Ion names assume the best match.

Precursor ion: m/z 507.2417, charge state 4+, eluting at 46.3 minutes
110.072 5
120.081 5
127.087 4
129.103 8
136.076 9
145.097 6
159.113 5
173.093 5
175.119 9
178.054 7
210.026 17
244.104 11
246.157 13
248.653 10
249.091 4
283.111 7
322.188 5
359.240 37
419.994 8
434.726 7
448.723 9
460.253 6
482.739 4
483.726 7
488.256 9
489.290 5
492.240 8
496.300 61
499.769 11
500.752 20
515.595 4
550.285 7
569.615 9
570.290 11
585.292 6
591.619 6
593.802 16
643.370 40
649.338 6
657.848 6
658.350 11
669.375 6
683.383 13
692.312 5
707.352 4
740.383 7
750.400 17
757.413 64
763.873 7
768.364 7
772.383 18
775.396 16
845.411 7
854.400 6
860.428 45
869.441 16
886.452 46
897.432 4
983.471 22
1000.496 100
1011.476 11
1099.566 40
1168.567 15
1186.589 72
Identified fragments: y1 (175.119), y2 (246.157), y3 (359.240), y4 (496.300), y4 2+ (248.653), y5 (643.370), y5 2+ (322.188), y6 (757.413), y7 (886.452), y8 (1000.496), y8 2+ (500.752), y9 (1099.566), y9 2+ (550.285), y10 (1186.589), y10 2+ (593.802), y11 2+ (657.848), y13 2+ (772.383), y14 3+ (569.615), b2 (173.093), y6-NH3 (740.383), y7-H2O 2+ (434.726), y8-NH3 (983.471), y8-NH3 2+ (492.240), y10-NH3 2+ (585.292), y11-NH3 2+ (649.338), y13-NH3 2+ (763.873), y14-NH3 2+ (845.411), a2 (145.097), int(TM(+15.99)) (249.091), imm(H) (110.072), imm(F) (120.081), imm(Y) (136.076)
Sequence: ATM(+15.99)YNDKSVNENFHIAR
Match probability: 99%
Modifications: oxidation on M3 | Calculated mass: 2024.9374 Da | Source protein: Phosphodiesterase (CHLRE_13g603000v5, A0A2K3D180) | Residues: 233-249 | Order not shown by the fragments: A1-T2, N5-D6

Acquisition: The sample is from Chlamydomonas reinhardtii. Sample conditions: material: isolated lipid droplets; treatment: nitrogen starvation; genotype: abhd1-2 knockout. Protein digestion was performed with trypsin. Run on Q Exactive HF.